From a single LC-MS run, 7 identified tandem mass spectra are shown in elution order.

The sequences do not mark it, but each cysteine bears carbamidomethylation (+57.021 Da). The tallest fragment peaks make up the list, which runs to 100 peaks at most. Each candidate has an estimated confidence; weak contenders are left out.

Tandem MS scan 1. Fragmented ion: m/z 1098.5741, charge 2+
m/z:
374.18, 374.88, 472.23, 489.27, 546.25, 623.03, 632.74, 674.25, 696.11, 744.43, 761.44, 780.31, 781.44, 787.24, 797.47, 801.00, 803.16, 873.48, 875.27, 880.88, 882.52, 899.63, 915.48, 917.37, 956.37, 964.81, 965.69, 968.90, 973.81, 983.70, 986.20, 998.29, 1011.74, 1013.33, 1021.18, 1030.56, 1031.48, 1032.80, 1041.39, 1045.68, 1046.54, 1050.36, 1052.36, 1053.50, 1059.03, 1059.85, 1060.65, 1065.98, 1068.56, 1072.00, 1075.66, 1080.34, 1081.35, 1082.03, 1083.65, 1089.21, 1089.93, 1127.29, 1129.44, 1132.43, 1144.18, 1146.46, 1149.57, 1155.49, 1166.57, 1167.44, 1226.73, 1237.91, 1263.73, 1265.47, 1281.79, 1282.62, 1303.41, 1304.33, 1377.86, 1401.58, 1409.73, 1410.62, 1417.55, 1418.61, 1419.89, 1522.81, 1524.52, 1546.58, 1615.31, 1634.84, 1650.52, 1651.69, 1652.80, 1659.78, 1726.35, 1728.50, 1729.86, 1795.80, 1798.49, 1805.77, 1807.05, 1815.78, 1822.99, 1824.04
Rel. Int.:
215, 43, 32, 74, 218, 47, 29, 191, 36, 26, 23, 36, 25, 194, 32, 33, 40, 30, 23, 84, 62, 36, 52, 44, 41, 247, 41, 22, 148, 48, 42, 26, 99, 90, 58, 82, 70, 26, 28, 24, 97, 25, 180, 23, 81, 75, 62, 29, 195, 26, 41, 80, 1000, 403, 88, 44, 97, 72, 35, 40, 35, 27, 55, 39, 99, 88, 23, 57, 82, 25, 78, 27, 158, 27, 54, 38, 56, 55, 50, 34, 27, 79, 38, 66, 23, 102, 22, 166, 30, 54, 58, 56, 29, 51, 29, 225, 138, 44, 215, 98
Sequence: HLISSLQNHNHQLKGDAQR (prob. 99%)
Peak assignments:
* 374.18 = y3
* 472.23 = y4-17
* 489.27 = y4
* 546.25 = y5
* 674.25 = y6
* 761.44 = b7-18
* 787.24 = y7
* 875.27 = b8-18
* 915.48 = y8
* 973.81 = y17^2
* 1011.74 = b18^2
* 1013.33 = b9-17
* 1030.56 = b9
* 1052.36 = y9
* 1053.50 = y9 isotope
* 1149.57 = y10-17
* 1166.57 = y10
* 1167.44 = y10 isotope
* 1263.73 = b11-18
* 1303.41 = y11
* 1304.33 = y11 isotope
* 1409.73 = b12
* 1410.62 = b12 isotope
* 1417.55 = y12
* 1418.61 = y12 isotope
* 1522.81 = b13
* 1805.77 = b16-17
* 1815.78 = y16-17
* 1822.99 = b16
* 1824.04 = b16 isotope

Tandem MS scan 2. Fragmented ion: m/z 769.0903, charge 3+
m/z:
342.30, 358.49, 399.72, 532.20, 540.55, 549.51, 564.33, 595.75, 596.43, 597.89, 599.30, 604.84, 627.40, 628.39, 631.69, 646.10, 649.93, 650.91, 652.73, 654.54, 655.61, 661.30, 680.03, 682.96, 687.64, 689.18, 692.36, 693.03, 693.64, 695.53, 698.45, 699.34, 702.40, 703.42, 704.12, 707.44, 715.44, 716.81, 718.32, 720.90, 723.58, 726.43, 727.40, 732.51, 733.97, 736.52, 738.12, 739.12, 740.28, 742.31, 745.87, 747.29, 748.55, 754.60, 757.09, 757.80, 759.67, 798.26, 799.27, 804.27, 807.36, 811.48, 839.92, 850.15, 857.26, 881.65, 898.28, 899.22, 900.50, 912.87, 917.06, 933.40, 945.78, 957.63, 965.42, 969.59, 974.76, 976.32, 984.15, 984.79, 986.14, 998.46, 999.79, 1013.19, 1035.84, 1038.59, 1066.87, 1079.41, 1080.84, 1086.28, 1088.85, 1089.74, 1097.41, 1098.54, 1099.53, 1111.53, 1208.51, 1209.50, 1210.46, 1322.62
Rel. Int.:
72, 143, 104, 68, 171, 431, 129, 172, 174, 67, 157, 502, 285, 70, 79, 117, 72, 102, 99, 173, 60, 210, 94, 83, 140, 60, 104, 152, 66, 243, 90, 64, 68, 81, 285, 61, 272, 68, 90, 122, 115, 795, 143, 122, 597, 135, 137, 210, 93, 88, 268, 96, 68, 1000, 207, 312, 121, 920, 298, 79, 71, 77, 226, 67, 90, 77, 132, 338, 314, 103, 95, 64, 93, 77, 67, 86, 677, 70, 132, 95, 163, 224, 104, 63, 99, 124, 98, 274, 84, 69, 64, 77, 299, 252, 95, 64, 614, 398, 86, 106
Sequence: KTKGPDAASKLPLVTPHTQCR (prob. 99%)
Peak assignments:
* 399.72 = y6^2
* 549.51 = b11^2
* 564.33 = y4
* 597.89 = b12^2
* 604.84 = y10^2
* 627.40 = b6
* 628.39 = b6 isotope
* 654.54 = b13^2
* 661.30 = y11^2
* 698.45 = b7
* 704.12 = b14^2
* 726.43 = y20^3
* 754.60 = b15^2
* 798.26 = y6
* 799.27 = y6 isotope
* 804.27 = y14^2
* 839.92 = y15^2
* 899.22 = y7
* 945.78 = y17^2
* 965.42 = y18-18^2
* 974.76 = y18^2
* 986.14 = b19^2
* 998.46 = y8
* 1038.59 = y19^2
* 1088.85 = y20^2
* 1097.41 = b11
* 1098.54 = b11 isotope
* 1111.53 = y9
* 1208.51 = y10
* 1209.50 = y10 isotope

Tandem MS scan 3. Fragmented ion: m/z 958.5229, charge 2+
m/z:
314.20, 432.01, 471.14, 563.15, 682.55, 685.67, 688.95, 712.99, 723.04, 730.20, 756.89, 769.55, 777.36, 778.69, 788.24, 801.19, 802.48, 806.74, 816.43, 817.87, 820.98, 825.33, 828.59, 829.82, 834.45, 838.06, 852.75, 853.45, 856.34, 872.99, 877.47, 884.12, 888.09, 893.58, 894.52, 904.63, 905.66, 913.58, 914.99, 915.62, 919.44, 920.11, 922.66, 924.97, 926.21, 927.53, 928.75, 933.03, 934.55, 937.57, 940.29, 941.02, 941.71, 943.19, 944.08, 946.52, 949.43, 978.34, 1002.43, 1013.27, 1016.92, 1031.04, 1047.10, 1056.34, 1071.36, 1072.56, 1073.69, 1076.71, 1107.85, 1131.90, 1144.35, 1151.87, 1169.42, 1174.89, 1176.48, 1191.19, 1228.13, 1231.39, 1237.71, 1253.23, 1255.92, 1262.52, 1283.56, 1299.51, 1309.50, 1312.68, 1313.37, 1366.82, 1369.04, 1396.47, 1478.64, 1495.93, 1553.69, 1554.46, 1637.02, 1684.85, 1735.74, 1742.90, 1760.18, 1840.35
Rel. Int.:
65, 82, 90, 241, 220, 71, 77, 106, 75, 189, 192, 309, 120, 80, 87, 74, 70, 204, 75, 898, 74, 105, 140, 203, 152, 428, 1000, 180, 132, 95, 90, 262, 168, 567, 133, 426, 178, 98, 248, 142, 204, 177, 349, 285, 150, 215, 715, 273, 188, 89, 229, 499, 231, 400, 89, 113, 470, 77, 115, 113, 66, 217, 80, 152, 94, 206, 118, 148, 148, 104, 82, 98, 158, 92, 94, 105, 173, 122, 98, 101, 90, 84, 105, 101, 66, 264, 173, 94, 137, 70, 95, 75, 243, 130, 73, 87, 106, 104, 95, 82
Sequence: IQHHTLLASPVRAEMGR (prob. 99%)
Peak assignments:
* 563.15 = y5
* 730.20 = b6
* 769.55 = y14^2
* 801.19 = y7-17
* 825.33 = b7-18
* 838.06 = y15^2
* 915.62 = y8
* 949.43 = p-18^2
* 1002.43 = y9
* 1299.51 = y12
* 1553.69 = b14
* 1684.85 = b15

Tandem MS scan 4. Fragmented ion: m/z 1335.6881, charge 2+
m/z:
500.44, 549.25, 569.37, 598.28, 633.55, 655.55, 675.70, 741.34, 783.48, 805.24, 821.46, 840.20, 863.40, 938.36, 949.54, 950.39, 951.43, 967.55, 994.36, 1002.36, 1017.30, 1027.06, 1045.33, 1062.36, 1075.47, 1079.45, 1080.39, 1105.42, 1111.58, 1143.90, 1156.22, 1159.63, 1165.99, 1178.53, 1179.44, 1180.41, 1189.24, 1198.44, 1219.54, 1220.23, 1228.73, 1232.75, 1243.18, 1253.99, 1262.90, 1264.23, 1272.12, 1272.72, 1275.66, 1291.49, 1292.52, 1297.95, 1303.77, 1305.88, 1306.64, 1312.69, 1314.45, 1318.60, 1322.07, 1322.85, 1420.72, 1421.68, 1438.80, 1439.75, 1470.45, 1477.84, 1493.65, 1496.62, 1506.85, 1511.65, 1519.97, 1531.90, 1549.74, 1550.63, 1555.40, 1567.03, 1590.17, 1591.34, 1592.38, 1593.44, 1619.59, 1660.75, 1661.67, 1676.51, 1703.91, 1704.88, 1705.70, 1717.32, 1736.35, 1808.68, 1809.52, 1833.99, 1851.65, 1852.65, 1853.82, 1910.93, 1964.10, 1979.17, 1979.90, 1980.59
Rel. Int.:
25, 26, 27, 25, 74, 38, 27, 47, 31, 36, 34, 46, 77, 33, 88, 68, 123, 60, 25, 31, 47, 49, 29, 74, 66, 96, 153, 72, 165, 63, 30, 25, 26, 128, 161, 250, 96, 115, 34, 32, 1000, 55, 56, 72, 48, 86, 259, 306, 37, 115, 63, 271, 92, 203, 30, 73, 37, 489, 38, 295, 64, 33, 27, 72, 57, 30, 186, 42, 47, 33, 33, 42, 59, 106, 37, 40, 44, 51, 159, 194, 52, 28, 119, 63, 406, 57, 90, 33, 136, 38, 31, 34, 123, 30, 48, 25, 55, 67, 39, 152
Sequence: KSPHLEKFHQFLVSETESGNISR (prob. 99%)
Peak assignments:
* 863.40 = y8
* 949.54 = b8-18
* 967.55 = b8
* 1062.36 = y10-17
* 1079.45 = y10
* 1178.53 = y11
* 1179.44 = y20^2
* 1232.75 = b10
* 1272.12 = y22^2
* 1291.49 = y12
* 1292.52 = y12 isotope
* 1420.72 = y13-18
* 1438.80 = y13
* 1549.74 = y14-17
* 1660.75 = b14-18
* 1661.67 = b14-17
* 1703.91 = y15
* 1704.88 = y15 isotope

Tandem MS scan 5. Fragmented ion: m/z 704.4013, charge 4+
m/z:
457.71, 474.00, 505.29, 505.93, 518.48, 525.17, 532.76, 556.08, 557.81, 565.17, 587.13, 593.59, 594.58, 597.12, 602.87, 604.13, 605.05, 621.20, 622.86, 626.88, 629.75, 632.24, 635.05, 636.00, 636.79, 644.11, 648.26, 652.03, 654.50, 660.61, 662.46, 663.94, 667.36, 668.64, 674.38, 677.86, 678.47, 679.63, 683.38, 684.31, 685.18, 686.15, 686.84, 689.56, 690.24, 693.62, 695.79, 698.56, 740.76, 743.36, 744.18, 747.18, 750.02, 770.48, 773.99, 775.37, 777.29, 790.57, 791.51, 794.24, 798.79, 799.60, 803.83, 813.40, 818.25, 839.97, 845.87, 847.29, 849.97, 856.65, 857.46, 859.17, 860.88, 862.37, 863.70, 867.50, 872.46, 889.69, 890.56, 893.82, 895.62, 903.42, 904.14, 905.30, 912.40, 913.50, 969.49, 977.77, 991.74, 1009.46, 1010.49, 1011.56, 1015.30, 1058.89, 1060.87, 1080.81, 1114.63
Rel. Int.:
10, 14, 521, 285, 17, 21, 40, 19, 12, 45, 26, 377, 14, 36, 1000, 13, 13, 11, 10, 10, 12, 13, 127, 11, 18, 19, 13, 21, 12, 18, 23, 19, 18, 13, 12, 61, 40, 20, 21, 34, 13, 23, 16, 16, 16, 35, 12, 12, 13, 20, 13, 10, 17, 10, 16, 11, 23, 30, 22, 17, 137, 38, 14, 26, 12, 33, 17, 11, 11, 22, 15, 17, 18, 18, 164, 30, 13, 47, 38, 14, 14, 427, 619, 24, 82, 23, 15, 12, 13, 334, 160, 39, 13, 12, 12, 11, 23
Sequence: IIAHAQLLEQHRGQPLPPDLLQQAK (prob. 99%)
Peak assignments:
* 505.29 = y9^2
* 587.13 = y5
* 602.87 = b16^3
* 635.05 = b17^3
* 683.38 = y6-17
* 798.79 = b14^2
* 863.70 = y23^3
* 903.42 = b16^2
* 912.40 = y8
* 1009.46 = y9
* 1010.49 = y9 isotope
* 1114.63 = b20^2

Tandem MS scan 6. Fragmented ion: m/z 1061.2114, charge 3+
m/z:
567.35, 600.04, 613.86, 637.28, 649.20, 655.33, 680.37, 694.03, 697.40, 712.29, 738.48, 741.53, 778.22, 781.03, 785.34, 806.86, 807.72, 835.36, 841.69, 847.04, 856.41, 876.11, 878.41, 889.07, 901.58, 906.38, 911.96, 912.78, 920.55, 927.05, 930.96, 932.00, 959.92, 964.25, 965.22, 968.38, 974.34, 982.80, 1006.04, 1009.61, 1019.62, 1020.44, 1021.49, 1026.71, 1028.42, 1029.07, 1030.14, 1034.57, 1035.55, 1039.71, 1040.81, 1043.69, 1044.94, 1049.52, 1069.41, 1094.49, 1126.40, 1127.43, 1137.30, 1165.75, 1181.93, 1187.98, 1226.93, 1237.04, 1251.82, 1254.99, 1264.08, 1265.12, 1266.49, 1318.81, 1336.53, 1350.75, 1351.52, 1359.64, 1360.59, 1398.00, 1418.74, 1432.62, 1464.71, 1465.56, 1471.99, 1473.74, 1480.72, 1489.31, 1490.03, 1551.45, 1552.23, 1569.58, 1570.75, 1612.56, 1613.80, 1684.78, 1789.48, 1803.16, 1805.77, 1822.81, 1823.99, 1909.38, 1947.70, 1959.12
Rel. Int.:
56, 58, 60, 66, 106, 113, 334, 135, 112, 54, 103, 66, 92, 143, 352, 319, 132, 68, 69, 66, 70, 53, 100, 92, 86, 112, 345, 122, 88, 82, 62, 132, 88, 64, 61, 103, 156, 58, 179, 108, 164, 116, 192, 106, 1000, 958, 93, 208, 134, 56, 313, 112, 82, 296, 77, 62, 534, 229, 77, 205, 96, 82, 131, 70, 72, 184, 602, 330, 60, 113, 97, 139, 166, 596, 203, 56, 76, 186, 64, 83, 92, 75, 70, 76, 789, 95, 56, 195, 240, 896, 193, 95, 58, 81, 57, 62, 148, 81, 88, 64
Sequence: FLEHKGPVFAPPYEPLPENVKFYYDGK (prob. 99%)
Peak assignments:
* 567.35 = y9^2
* 637.28 = b5-18
* 655.33 = b5
* 680.37 = y11^2
* 712.29 = b6
* 785.34 = y13^2
* 806.86 = b14^2
* 911.96 = b16^2
* 1028.42 = y17^2
* 1126.40 = b10
* 1127.43 = b10 isotope
* 1137.30 = y19^2
* 1254.99 = y22-18^2
* 1264.08 = y22^2
* 1350.75 = b23^2
* 1359.64 = y11
* 1360.59 = y11 isotope
* 1432.62 = b24^2
* 1465.56 = b13-18
* 1480.72 = b25-18^2
* 1490.03 = b25^2
* 1569.58 = y13
* 1612.56 = b14
* 1805.77 = b16-17
* 1822.81 = b16

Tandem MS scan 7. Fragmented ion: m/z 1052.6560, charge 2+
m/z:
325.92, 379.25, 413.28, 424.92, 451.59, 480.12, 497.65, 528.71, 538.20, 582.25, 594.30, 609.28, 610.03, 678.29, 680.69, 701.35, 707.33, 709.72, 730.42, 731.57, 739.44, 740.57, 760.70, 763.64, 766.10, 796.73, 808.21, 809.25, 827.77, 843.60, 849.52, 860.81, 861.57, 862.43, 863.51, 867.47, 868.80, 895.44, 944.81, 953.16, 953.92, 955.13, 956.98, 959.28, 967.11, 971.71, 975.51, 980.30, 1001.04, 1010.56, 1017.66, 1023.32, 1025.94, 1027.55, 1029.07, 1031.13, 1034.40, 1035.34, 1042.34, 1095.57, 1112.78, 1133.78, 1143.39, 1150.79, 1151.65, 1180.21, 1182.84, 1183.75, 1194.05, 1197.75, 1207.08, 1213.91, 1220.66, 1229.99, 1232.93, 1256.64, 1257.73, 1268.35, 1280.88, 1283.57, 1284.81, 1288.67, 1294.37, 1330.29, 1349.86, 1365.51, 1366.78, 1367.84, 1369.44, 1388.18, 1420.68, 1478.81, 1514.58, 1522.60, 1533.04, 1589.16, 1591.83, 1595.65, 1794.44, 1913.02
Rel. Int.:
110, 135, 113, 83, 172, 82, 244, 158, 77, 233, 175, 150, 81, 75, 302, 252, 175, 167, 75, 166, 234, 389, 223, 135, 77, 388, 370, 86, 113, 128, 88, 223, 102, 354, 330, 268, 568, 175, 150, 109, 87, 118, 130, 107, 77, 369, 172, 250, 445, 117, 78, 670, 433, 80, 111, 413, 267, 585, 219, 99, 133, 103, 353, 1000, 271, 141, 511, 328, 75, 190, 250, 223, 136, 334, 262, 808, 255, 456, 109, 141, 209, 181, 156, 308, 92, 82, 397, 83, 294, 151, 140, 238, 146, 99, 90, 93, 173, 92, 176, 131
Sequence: AALQELLSKGLIKLVSKHR (prob. 90%)
Peak assignments:
* 538.20 = y9-18^2
* 609.28 = b6-17 or y5-17
* 739.44 = b7 or y6
* 796.73 = y14^2
* 849.52 = y7-18
* 867.47 = y7
* 1133.78 = y10-17
* 1150.79 = y10
* 1151.65 = y10 isotope
* 1220.66 = b12-17
* 1478.81 = y13 or b14
* 1591.83 = y14

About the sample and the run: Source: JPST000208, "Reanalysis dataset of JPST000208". Sample from Homo sapiens. Sample conditions: material: cultured cells; health: colorectal cancer; mixed cell lines: SW480 (non-metastatic) and SW620 (metastatic). Proteolytic enzyme: trypsin. The instrument was LTQ Orbitrap Velos. Fragment masses are of low resolution, good to about 0.5 m/z.